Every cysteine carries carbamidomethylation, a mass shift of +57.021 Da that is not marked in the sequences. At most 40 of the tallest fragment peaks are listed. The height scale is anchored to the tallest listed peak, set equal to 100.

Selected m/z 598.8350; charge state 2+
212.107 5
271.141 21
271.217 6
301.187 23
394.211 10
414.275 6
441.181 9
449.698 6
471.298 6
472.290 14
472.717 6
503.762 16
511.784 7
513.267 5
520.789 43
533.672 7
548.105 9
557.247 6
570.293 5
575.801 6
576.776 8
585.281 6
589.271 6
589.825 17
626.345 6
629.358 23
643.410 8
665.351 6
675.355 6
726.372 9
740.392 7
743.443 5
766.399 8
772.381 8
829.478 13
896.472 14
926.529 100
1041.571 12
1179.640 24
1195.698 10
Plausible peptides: {"GVNPSLASGLPGK": 0.99}
PTMs: none
Chemical formula: C52H89N15O17
Theoretical neutral mass: 1195.6561 Da
Mass error: -0.5 ppm
Matched intensity: 56%
Bonds covered: 7 of 12
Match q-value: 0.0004
Measured neutral mass: 1195.655 Da
Residues whose order the peaks leave open: G1-V2, S5-L6, A7-S8, P11-K13
Peaks accounted for: y3 (301.187) | y4 (414.275) | y5 (471.298) | y7 (629.358) | y9 (829.478) | y10 (926.529) | y11++ (520.789) | b3 (271.141) | b8 (726.372) | b10 (896.472) | y11-H2O++ (511.784) | p-H2O++ (589.825) | PSLASG internal (513.267)

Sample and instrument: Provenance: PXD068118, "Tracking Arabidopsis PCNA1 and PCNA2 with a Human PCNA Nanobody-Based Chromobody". Species of origin: Arabidopsis thaliana. Enzyme: trypsin. The measurements were made on timsTOF Pro 2.